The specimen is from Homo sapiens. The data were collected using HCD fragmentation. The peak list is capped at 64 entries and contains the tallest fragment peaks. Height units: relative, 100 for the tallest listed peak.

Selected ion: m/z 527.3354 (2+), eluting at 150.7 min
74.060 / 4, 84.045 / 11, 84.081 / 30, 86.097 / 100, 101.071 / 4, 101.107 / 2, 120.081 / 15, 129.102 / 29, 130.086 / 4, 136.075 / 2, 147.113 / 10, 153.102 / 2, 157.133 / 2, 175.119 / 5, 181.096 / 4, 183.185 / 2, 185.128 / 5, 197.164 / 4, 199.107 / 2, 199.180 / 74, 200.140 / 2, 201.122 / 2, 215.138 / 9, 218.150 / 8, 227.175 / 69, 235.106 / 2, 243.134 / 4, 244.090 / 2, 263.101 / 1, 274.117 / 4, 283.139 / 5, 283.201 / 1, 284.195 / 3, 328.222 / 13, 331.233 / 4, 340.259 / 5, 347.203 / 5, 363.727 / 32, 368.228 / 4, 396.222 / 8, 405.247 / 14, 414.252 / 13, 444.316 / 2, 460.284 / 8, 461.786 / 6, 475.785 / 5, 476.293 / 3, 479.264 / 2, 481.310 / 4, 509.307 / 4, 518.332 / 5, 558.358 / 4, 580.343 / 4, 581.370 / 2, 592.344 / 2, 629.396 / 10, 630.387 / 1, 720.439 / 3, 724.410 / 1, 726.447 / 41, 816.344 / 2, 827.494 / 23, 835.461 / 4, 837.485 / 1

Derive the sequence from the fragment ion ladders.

The precursor at m/z 527.3354, charge 2+, has a neutral mass of 1052.656 Da.

Start at 19.018 (water plus a proton) and follow the y series from the C-terminus:
y1 147.113: +128.095 = K
y2 218.150: +71.037 = A
y3 331.233: +113.083 = L/I
y4 444.316: +113.083 = L/I
y5 558.358: +114.042 = N
y6 629.396: +71.038 = A
y7 726.447: +97.051 = P
y8 827.494: +101.047 = T
Spacing between the final y ion and MH+: 226.17 = tentatively L/I + L/I

We read the b series from the N-terminus, starting from a proton (1.007):
b2 227.175: +226.168 = tentatively L/I + L/I
b3 328.222: +101.047 = T

Putting the steps together: [gap 226.168]TPANLLAK. This is not a full sequence. Leu and Ile weigh the same, so both are written L.

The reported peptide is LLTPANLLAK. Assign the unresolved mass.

226.168 = LL (calculated 226.168)
Calculated mass 1052.659 Da; observed 1052.656 Da.

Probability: 0.99
Labelled peaks:
74.060  immonium T
84.081  immonium K-NH3
86.097  immonium L/I
101.107  immonium K
129.102  y1-H2O
130.086  y1-NH3
147.113  y1
157.133  internal-LA-CO
181.096  internal-TP-H2O
185.128  internal-LA
199.107  internal-TP
199.180  a2
200.140  y2-H2O
201.122  y2-NH3
215.138  internal-LT
218.150  y2
227.175  b2
283.139  internal-PAN
328.222  b3
331.233  y3
363.727  y7++
396.222  internal-PANL
405.247  y8-H2O++
414.252  y8++
444.316  y4
461.786  y9-H2O++
509.307  internal-PANLL
518.332  parent-H2O++
558.358  y5
580.343  internal-PANLLA
592.344  b6-H2O
629.396  y6
726.447  y7
827.494  y8